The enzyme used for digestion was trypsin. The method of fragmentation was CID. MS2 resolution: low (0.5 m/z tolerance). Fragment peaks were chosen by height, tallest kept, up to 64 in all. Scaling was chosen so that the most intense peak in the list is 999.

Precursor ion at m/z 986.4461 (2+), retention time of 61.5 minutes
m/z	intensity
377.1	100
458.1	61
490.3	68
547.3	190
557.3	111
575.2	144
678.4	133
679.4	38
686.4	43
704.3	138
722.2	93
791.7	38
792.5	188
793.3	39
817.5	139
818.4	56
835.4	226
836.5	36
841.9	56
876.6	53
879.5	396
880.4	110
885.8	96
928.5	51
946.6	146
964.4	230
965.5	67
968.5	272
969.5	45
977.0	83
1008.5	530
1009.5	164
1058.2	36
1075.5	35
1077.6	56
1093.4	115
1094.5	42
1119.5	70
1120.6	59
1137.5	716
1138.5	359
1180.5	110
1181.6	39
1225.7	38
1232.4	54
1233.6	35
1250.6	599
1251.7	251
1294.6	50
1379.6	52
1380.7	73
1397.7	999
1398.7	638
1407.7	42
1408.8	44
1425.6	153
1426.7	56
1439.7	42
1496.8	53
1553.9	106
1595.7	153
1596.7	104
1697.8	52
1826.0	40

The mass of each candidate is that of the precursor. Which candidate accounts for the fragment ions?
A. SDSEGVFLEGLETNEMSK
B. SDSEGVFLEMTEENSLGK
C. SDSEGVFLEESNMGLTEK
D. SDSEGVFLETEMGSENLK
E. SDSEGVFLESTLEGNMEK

The answer is SDSEGVFLEESNMGLTEK, option C.

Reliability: 99%
Annotated peaks: 377.1: y3, 458.1: b5-H2O, 490.3: y4, 547.3: y5, 557.3: b6-H2O, 575.2: b6, 678.4: y6, 679.4: y6 iso1, 704.3: b7-H2O, 722.2: b7, 792.5: y7, 817.5: b8-H2O, 818.4: b8-H2O iso1, 835.4: b8, 836.5: b8 iso1, 841.9: y15++, 876.6: y16-H2O++, 879.5: y8, 880.4: y8 iso1, 885.8: y16++, 964.4: b9, 965.5: b9 iso1, 1008.5: y9, 1009.5: y9 iso1, 1075.5: b10-H2O, 1093.4: b10, 1094.5: b10 iso1, 1119.5: y10-H2O, 1137.5: y10, 1138.5: y10 iso1, 1180.5: b11, 1181.6: b11 iso1, 1250.6: y11, 1251.7: y11 iso1, 1294.6: b12, 1379.6: y12-H2O, 1380.7: y12-NH3, 1397.7: y12, 1398.7: y12 iso1, 1407.7: b13-H2O, 1408.8: b13-H2O iso1, 1425.6: b13, 1426.7: b13 iso1, 1496.8: y13, 1553.9: y14, 1595.7: b15, 1596.7: b15 iso1, 1826.0: b17